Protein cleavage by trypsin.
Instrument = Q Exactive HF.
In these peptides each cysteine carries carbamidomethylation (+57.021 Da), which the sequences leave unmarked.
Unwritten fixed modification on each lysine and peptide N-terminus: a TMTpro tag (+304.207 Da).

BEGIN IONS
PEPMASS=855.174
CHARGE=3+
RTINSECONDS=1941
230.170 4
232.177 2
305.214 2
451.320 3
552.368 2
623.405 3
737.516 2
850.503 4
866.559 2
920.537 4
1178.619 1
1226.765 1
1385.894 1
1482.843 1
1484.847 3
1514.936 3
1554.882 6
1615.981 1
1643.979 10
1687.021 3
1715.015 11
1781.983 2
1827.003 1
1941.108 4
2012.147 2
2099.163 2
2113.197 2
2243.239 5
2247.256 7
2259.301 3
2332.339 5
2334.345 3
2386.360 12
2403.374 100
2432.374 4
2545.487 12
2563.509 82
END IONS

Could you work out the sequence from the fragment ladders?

A neutral mass of 2562.500 Da follows from the precursor at m/z 855.174 with charge 3+.

Stepping through the y ions from the C-terminus, beginning from water plus a proton (19.018):
y1 451.320: +432.302 = K(+304.21)
y2 552.368: +101.048 = T
y3 623.405: +71.037 = A
y 920.537: +297.132 = residues left unassigned
y 1178.619: +258.082 = maybe E + E
y 1827.003: +648.384 = residues left unassigned
From the last y ion up to MH+: 736.50 = K(+304.21) with the terminal +304.21

b ladder (N-terminus first), start = proton (1.007):
b1 737.516: +736.509 = K(+304.21) with the terminal +304.21
b2 866.559: +129.043 = E
b4 1385.894: +519.335 = a gap (could be K(+304.21) + S, in either order)
b5 1514.936: +129.042 = E
b6 1643.979: +129.043 = E
b7 1715.015: +71.036 = A
b9 1941.108: +226.093 = a gap (could be E + P, in either order)
b10 2012.147: +71.039 = A
b11 2113.197: +101.050 = T
Last b -> MH+ - H2O (whole peptide): 432.30 = K(+304.21)

Together the steps give KE[519.335 Da]EEA[226.093 Da]ATK, with each open stretch written as its mass.

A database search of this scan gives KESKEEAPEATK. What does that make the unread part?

519.335 Da is SK[+304.2071], whose residues add up to 519.334.
226.093 Da is PE, whose residues add up to 226.095.
The whole peptide comes to 2562.501 Da, against 2562.500 measured.

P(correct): 99%
Ions assigned: 451.320 = y1, 552.368 = y2, 623.405 = y3, 920.537 = y6, 1178.619 = y8, 1827.003 = y11, 737.516 = b1, 866.559 = b2, 1385.894 = b4, 1514.936 = b5, 1643.979 = b6, 1715.015 = b7, 1941.108 = b9, 2012.147 = b10, 2113.197 = b11, 1615.981 = a6, 1687.021 = a7, 2563.509 = parent, 305.214 = intact tag